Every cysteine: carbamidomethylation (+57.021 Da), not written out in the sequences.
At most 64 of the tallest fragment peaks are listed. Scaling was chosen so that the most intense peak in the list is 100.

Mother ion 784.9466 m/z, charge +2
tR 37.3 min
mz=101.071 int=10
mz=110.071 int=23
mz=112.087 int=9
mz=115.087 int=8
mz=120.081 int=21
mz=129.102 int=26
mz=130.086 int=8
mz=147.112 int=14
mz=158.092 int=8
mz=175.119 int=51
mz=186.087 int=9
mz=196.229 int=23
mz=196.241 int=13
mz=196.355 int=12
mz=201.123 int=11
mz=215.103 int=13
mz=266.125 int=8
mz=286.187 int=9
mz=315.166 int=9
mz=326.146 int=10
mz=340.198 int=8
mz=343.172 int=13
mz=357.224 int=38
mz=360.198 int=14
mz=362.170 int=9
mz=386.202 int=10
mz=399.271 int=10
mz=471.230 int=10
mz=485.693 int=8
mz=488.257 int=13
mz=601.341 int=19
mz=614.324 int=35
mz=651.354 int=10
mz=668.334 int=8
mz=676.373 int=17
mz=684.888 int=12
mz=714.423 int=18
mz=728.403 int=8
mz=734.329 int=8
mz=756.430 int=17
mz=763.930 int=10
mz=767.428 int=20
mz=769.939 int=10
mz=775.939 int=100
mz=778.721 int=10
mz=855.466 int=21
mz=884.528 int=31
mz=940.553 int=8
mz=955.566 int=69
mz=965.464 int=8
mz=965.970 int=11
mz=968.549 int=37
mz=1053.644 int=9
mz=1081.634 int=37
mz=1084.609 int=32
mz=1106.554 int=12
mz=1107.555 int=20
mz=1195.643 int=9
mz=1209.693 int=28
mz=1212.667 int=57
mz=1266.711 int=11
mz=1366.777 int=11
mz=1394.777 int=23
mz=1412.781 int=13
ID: LSRQEAVALLQGQR
Certainty: 0.99
PTMs: none | Precursor error: -0.5 ppm | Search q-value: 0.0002 | Source protein: Adapter molecule crk (CRK, P46108) | Residues: 18-31 | Residues the ladder does not order: V7-A8
Labelled peaks: immonium Q at 101.071; immonium R-NH3 at 112.087; y(1)-NH3 at 158.092; y(1) at 175.119; QG internal at 186.087; b(2) at 201.123; b(3)-NH3 at 340.198; y(3)-NH3 at 343.172; b(3) at 357.224; y(3) at 360.198; y(4)-NH3 at 471.230; y(4) at 488.257; y(5) at 601.341; b(5) at 614.324; b(6)-NH3 at 668.334; y(12)-NH3(2+) at 676.373; y(12)(2+) at 684.888; y(6) at 714.423; y(13)(2+) at 728.403; precursor-H2O(2+) at 775.939; b(8) at 855.466; y(8) at 884.528; a(9) at 940.553; y(9) at 955.566; b(9) at 968.549; a(10) at 1053.644; b(10) at 1081.634; y(10) at 1084.609; y(11)-NH3 at 1195.643; b(11) at 1209.693; y(11) at 1212.667; b(12) at 1266.711; a(13) at 1366.777; b(13) at 1394.777

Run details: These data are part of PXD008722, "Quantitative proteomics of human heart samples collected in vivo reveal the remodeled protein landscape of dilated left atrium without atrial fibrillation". The biological material was derived from Homo sapiens. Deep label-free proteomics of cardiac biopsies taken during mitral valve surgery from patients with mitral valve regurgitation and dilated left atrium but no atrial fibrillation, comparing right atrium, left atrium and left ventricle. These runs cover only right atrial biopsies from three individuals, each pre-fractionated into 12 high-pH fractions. The peptides result from digestion with trypsin. Acquisition details: instrument Q Exactive, fragmentation HCD.